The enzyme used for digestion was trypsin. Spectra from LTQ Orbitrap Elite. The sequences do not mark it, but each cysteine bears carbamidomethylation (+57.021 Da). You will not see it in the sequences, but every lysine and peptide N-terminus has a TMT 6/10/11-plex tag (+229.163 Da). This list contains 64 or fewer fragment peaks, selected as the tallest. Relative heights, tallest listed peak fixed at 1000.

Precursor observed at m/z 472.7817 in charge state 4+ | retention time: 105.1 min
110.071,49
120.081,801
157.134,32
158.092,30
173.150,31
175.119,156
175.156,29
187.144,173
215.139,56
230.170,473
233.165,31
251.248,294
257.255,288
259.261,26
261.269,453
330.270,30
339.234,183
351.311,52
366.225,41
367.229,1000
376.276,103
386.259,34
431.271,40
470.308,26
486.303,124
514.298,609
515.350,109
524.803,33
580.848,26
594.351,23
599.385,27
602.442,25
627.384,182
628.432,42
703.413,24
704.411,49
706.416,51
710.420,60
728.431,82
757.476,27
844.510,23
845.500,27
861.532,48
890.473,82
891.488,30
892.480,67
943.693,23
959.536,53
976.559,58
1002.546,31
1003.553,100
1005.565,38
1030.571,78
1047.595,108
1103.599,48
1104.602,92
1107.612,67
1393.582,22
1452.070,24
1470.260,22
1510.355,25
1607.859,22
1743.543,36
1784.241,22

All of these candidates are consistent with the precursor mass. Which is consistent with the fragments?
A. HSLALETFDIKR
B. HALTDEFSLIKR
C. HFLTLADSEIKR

C.

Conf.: 99%
Fragment ions:
175.119,y1
861.532,y5
431.271,y5²⁺
976.559,y6
1047.595,y7
580.848,y8²⁺
367.229,b1
514.298,b2
627.384,b3
728.431,b4
158.092,y1-NH3
515.350,y2-NH3
628.432,y3-NH3
757.476,y4-NH3
844.510,y5-NH3
959.536,y6-NH3
1030.571,y7-NH3
710.420,b4-H2O
339.234,a1
486.303,a2
599.385,a3
187.144,internal LT-CO
215.139,internal LT
110.071,imm(H)
120.081,imm(F)
230.170,whole tag